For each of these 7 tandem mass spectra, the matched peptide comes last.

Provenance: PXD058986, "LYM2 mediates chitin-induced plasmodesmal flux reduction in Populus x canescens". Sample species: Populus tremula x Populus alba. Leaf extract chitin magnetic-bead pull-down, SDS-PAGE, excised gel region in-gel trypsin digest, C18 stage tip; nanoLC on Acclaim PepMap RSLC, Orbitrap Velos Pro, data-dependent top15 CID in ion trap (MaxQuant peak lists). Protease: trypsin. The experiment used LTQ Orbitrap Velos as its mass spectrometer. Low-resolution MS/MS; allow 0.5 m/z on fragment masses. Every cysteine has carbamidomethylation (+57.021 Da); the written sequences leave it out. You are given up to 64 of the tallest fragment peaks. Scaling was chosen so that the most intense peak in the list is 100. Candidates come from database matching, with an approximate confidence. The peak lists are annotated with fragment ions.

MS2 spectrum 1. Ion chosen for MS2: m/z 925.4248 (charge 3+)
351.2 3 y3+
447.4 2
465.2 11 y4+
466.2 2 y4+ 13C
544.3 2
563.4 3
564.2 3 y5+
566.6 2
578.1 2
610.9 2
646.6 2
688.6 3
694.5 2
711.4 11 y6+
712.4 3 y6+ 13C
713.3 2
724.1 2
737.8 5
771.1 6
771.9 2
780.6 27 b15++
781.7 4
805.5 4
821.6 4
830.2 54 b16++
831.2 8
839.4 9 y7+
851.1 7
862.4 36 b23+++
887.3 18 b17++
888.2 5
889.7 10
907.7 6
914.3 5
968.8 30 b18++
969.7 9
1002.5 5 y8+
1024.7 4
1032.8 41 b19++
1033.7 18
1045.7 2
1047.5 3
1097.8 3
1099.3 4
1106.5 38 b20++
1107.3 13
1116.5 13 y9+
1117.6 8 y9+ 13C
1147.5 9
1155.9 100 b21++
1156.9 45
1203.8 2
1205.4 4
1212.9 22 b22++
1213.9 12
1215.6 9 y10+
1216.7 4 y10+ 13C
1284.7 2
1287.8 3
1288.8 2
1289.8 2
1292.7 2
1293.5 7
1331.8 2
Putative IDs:
#1 [Gln->pyro-Glu]-QIDTDGRGNAQGHLIVNYQFVNCGD	0.90
PTMs: cyclisation to pyroglutamate on the N-terminus
Elemental formula: C117H176N36O41S
Matched intensity: 66%
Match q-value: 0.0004
Source protein: Chitinase (POPTR_013G041700, A9PHF7)
Precursor neutral mass: 2773.253 Da

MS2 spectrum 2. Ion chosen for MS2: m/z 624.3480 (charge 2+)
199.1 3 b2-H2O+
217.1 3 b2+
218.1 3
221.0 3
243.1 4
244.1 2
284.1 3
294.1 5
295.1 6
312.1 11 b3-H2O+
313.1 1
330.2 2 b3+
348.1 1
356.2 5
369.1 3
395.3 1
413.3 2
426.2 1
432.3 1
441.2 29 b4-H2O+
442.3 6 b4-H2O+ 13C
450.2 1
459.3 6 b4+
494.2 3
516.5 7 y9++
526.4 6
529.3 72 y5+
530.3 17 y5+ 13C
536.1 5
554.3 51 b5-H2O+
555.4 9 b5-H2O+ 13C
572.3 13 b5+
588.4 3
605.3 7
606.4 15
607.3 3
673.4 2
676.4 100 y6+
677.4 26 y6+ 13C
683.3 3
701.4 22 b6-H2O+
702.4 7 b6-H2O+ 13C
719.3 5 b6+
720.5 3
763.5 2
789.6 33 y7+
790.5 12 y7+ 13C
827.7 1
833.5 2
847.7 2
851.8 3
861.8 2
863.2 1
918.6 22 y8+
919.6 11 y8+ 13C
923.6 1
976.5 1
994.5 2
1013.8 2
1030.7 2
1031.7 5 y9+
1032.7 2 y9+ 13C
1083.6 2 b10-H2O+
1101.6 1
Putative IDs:
#1 ESIELFPTLAK	0.99
PTMs: none
Elemental formula: C58H94N12O18
Matched intensity: 81%
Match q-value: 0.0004
Source protein: Glycerol-3-phosphate dehydrogenase (POPTR_010G226700, A0A2K1YYS0)
Precursor neutral mass: 1246.681 Da

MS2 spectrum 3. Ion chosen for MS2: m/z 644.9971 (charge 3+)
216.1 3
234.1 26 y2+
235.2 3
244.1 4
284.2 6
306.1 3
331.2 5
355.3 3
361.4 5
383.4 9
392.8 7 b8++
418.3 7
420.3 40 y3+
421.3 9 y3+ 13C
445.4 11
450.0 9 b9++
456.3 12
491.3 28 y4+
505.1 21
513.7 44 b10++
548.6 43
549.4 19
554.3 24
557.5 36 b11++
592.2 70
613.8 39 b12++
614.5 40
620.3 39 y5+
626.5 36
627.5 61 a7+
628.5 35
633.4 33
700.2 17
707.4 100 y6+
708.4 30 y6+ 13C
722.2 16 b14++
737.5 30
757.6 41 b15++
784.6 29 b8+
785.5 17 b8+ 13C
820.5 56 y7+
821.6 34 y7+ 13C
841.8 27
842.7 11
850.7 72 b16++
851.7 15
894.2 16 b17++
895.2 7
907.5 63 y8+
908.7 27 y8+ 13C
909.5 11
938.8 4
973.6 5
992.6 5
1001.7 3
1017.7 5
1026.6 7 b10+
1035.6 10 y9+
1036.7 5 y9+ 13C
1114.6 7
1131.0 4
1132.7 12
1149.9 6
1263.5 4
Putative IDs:
#1 RVGTGLAENQSLSEAWSK	0.99
PTMs: none
Elemental formula: C82H133N25O29
Matched intensity: 60%
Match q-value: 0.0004
Precursor neutral mass: 1931.969 Da

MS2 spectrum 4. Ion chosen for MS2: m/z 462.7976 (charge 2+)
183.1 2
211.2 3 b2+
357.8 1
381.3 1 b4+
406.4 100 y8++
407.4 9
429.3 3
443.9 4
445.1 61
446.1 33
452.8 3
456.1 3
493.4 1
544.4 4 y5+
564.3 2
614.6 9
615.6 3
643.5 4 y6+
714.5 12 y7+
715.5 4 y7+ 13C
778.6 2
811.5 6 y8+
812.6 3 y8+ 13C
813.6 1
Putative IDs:
#1 IPAVQGLVK	0.99
PTMs: none
Elemental formula: C43H77N11O11
Matched intensity: 50%
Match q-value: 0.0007
Precursor neutral mass: 923.581 Da

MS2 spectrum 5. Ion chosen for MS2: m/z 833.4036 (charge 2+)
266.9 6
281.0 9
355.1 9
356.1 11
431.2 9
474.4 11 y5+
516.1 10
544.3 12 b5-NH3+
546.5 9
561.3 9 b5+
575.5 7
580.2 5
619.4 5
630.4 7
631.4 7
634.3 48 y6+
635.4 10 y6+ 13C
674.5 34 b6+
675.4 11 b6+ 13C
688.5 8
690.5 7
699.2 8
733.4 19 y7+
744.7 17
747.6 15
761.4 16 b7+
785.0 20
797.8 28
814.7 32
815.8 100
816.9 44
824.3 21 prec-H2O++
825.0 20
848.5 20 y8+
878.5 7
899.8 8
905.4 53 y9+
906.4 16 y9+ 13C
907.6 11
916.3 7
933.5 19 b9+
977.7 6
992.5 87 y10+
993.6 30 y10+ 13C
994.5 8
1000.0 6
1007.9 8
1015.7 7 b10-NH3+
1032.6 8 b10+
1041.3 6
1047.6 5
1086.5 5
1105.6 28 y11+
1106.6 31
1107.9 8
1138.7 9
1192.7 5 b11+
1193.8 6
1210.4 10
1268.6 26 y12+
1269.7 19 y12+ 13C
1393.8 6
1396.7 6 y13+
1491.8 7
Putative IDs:
#1 VGLQYLSGDVCGGNAR	0.99
PTMs: only the fixed ones
Elemental formula: C69H112N22O24S
Matched intensity: 48%
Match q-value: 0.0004
Source protein: Translation initiation factor eIF2B subunit delta (POPTR_017G111800, A0A2K1X6F2)
Precursor neutral mass: 1664.793 Da

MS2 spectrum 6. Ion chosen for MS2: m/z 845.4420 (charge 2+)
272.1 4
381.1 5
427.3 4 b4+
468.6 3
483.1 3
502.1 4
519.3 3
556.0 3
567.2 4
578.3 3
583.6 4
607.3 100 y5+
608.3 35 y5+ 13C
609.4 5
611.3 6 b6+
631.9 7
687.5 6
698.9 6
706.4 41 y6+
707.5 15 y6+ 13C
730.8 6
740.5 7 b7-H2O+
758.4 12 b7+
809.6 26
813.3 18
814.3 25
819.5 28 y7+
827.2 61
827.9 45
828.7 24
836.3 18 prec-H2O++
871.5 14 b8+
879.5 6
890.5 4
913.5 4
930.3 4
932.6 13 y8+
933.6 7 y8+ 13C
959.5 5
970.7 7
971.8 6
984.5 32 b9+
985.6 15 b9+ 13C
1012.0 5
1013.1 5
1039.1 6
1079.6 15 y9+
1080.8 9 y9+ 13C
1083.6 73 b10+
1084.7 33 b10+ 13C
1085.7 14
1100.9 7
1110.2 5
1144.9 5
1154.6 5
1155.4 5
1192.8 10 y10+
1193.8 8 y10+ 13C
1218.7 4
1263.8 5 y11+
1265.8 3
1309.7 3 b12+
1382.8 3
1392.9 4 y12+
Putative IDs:
#1 APEEALM[Oxidation]ILVPEAYK	0.99
PTMs: oxidation on M7
Elemental formula: C77H124N16O24S
Matched intensity: 58%
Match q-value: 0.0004
Precursor neutral mass: 1688.869 Da

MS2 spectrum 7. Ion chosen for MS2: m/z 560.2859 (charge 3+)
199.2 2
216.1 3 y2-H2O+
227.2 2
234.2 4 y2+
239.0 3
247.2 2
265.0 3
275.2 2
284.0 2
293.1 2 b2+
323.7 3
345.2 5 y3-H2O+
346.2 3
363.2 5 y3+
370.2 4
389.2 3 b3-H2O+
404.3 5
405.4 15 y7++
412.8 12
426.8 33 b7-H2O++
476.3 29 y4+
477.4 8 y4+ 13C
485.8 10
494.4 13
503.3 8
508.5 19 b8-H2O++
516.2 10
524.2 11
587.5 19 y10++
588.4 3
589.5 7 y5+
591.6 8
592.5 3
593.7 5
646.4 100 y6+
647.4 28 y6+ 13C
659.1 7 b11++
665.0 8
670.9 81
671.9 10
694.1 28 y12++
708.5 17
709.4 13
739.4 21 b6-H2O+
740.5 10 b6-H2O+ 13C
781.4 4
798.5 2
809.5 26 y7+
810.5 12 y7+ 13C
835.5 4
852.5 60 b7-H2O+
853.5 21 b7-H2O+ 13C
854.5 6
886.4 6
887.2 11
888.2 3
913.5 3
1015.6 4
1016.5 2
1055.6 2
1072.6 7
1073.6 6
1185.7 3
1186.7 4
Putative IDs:
#1 EYNVHNLYGLLESK	0.99
PTMs: none
Elemental formula: C76H115N19O24
Matched intensity: 60%
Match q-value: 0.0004
Precursor neutral mass: 1677.836 Da